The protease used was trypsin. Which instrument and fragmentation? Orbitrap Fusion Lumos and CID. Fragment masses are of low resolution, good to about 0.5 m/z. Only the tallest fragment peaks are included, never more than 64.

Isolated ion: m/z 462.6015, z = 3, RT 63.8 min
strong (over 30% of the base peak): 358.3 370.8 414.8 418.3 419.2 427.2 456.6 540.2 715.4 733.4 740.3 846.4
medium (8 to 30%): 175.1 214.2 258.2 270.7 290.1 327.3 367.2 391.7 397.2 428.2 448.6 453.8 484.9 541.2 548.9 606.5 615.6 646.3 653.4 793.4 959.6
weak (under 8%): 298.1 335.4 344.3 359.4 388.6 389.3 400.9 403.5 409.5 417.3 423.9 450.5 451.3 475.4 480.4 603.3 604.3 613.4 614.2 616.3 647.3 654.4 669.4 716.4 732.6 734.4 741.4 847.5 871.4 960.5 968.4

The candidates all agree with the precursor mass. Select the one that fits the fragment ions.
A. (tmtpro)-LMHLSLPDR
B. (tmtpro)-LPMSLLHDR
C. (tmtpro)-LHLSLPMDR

B
The matched b and y ions number 8 for A, 20 for B and 8 for C.

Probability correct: 99%
Fragment ions: y1+ = 175.1; y2+ = 290.1; y3+ = 427.2; y3++ = 214.2; y4+ = 540.2; y4++ = 270.7; y5+ = 653.4; y5++ = 327.3; y6+ = 740.3; y6++ = 370.8; y7+ = 871.4; y8+ = 968.4; y8++ = 484.9; b1+ = 418.3; b2++ = 258.2; b3+ = 646.3; b4+ = 733.4; b4++ = 367.2; b5+ = 846.4; b5++ = 423.9; b6+ = 959.6; b6++ = 480.4; b7++ = 548.9; b8++ = 606.5; b4-H2O+ = 715.4; b4-H2O++ = 358.3; b5-H2O++ = 414.8; precursor-H2O+++ = 456.6; y3+ M+1 = 428.2; y4+ M+1 = 541.2; b3+ M+1 = 647.3; y5+ M+1 = 654.4; b4-H2O+ M+1 = 716.4; b4+ M+1 = 734.4; y6+ M+1 = 741.4; b5+ M+1 = 847.5; b6+ M+1 = 960.5